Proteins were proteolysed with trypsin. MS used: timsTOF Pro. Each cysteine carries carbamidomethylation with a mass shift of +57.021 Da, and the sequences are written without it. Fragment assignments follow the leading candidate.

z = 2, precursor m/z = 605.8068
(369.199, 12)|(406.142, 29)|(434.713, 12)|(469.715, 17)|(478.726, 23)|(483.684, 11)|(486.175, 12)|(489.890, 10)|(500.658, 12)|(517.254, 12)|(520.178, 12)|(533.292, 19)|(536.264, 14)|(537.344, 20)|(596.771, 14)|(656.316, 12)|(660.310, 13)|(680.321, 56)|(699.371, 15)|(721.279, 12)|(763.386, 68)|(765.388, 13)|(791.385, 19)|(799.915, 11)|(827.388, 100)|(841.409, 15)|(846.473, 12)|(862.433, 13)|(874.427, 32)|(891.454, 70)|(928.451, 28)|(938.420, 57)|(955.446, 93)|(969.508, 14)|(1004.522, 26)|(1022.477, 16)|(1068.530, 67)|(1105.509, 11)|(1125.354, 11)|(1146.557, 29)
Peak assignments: 533.292 (y5), 680.321 (y6), 827.388 (y7), 955.446 (y8), 1068.530 (y9), 763.386 (y7-CH4SO), 891.454 (y8-CH4SO), 938.420 (y8-NH3), 469.715 (y8-NH3++), 660.310 (b6-H2O)
Possible identities:
1. AAIQFM[+15.9949]LDSAK (0.99)
Formula: C53H87N13O17S
Calculated monoisotopic mass: 1209.6064 Da
Precursor error: -6.0 ppm
Explained intensity: 54%
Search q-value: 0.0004
Precursor neutral mass: 1209.599 Da